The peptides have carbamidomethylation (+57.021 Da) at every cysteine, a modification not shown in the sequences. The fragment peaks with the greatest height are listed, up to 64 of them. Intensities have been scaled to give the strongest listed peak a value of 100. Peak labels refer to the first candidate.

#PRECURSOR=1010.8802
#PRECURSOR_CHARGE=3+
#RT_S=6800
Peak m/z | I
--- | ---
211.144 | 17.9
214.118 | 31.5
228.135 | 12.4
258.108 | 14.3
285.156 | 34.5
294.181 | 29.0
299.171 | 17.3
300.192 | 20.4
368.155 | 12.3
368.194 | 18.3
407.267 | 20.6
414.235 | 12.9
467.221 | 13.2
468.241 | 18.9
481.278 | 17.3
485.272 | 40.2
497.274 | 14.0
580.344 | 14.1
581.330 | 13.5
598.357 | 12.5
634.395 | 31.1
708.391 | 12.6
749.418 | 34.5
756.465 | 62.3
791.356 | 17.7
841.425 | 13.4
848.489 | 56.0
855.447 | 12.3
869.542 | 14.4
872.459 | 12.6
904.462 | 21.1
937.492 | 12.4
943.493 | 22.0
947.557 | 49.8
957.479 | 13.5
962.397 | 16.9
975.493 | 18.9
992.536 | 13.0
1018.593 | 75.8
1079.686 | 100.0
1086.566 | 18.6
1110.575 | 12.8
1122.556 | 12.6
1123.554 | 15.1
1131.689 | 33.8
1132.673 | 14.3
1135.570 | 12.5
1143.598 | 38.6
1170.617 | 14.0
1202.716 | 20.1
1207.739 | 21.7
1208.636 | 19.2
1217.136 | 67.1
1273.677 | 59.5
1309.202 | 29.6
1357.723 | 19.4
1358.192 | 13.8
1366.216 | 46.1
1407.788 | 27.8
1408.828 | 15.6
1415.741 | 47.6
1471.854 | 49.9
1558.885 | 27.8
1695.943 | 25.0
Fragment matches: 294.181: y2, 407.267: y3, 634.395: y5, 749.418: y6, 848.489: y7, 947.557: y8, 1018.593: y9, 1131.689: y10, 1202.716: y11, 1471.854: y14, 1558.885: y15, 1695.943: y16, 1143.598: y21^2+, 1217.136: y22^2+, 1273.677: y23^2+, 1309.202: y24^2+, 1366.216: y25^2+, 1415.741: y26^2+, 300.192: b3, 414.235: b4, 485.272: b5, 598.357: b6, 468.241: b5-17, 580.344: b6-18, 581.330: b6-17, 214.118: int. VN, 228.135: int. NL, 285.156: int. VNA, 299.171: int. NAL
Top candidate: TVVNALFNNQAYHSPATALAVVDNLLFK
P(correct): 90%
PTMs: none
Calculated monoisotopic mass: 3029.5975 Da
Matched intensity: 59%
Cleavages seen: 18 of 27
From protein: Phospholipid-transporting ATPase ABCA3 (ABCA3, Q99758)
Measured neutral mass: 3029.619 Da

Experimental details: The origin of the sample is Homo sapiens. The sample: material: lung tissue; clinical group: lung adenocarcinoma tumor; method: nanoLC-MS/MS, Q Exactive Plus, data-dependent, label-free. Proteolysis was carried out with trypsin. The spectra were recorded with HCD fragmentation.